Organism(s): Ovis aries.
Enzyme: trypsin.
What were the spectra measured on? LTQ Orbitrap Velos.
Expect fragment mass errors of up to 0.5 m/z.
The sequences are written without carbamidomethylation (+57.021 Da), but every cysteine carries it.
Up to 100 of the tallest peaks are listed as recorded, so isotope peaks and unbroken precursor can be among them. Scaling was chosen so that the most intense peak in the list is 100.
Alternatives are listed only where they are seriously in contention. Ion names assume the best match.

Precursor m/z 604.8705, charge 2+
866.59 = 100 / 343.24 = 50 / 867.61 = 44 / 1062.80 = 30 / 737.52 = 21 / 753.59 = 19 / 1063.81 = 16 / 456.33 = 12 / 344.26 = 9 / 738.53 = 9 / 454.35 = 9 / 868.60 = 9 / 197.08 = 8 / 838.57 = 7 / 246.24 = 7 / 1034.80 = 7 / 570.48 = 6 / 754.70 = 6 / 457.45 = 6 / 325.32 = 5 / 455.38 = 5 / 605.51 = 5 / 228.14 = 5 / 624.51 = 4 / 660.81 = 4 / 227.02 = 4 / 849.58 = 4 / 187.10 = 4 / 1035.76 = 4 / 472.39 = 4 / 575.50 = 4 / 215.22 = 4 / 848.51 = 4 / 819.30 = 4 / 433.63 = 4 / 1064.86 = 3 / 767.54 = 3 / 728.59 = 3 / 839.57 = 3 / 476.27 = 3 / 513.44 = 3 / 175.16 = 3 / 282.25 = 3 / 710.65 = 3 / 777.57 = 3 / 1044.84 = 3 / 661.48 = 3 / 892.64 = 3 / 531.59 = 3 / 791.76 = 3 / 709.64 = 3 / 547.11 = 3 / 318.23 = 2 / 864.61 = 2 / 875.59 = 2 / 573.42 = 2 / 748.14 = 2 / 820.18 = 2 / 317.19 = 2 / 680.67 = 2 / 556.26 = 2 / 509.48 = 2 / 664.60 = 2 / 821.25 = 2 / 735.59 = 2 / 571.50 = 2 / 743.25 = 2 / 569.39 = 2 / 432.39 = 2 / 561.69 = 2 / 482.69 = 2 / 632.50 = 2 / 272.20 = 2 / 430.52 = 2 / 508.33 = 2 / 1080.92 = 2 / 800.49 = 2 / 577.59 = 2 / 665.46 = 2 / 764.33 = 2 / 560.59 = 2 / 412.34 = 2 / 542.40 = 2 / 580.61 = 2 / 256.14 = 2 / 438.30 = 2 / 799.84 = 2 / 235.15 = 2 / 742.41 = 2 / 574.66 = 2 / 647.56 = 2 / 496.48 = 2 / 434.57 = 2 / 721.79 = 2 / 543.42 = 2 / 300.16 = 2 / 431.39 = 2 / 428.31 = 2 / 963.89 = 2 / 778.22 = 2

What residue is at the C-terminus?
K (lysine).

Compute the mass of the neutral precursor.
M = (m/z − 1.00728) × 2 = 1207.726 Da.

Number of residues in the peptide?
11 residues.

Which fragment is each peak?
- b2, 187.10
- y2, 246.24
- a3, 272.20
- b3-H2O, 282.25
- y3-H2O, 325.32
- y3, 343.24
- y4-H2O, 454.35
- b4, 456.33
- y4, 472.39
- b6, 624.51
- y7-H2O, 735.59
- b7, 737.52
- b7 iso1, 738.53
- y7, 753.59
- y7 iso1, 754.70
- a8, 838.57
- b8-H2O, 848.51
- b8-NH3, 849.58
- b8, 866.59
- b8 iso1, 867.61
- y8-NH3, 892.64
- b10, 1062.80
- b10 iso1, 1063.81

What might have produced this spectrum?
VSIRPALEPVK (confidence 0.99)

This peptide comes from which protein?
Complement C3 (JEQ12_016412, A0A836AC75), residues 1339 to 1349; the same sequence is also encoded elsewhere (other genes: 2).

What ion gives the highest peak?
The signal at m/z 866.59 corresponds to b8, namely the first 8 residues (VSIRPALE), charge 1+.